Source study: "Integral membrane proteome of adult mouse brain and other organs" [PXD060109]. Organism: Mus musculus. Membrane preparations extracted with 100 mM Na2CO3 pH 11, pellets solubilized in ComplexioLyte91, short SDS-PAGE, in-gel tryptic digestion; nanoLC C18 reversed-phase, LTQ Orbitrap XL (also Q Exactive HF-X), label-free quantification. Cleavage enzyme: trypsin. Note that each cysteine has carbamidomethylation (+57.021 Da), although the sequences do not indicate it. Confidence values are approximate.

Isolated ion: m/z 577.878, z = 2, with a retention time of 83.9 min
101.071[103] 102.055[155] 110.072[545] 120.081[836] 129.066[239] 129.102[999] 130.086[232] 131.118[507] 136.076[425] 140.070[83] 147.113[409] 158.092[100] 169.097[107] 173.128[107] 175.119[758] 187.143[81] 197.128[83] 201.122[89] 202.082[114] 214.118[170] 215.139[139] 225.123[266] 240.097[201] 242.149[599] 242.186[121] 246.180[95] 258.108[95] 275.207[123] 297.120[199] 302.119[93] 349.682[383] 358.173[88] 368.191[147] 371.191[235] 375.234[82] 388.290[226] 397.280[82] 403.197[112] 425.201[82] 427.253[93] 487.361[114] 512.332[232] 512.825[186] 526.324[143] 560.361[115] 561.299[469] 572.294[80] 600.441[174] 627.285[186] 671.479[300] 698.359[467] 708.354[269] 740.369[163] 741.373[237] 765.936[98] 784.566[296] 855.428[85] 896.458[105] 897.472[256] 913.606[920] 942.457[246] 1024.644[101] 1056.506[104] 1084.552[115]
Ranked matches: {"LQELALVLKK": "very high, 99%"}
Formula: C54H99N13O14; Theoretical neutral mass: 1153.7434 Da; Matched intensity: 39%; Protein: Transmembrane protein 120A (Tmem120a, Q8C1E7); Residues: 58-67; Taxon: Mus musculus; Measured neutral mass: 1153.741 Da; Order not fixed by the main ion series: L1-Q2
What each peak is: 101.071 -> imm. Q | 102.055 -> imm. E | 129.102 -> y1-H2O | 130.086 -> y1-NH3 | 147.113 -> y1 | 225.123 -> b2-NH3 | 242.149 -> b2 | 275.207 -> y2 | 371.191 -> b3 | 388.290 -> y3 | 397.280 -> int. LALV | 427.253 -> int. ELAL | 487.361 -> y4 | 512.332 -> y9-H2O++ | 512.825 -> y9-NH3++ | 600.441 -> y5 | 671.479 -> y6 | 784.566 -> y7 | 913.606 -> y8 | 1024.644 -> y9-NH3
Likely also present: VNSFMSTLEK [z=2] - 214.118 -> b2 | 708.354 -> y6 | 855.428 -> y7 | 942.457 -> y8 | 1056.506 -> y9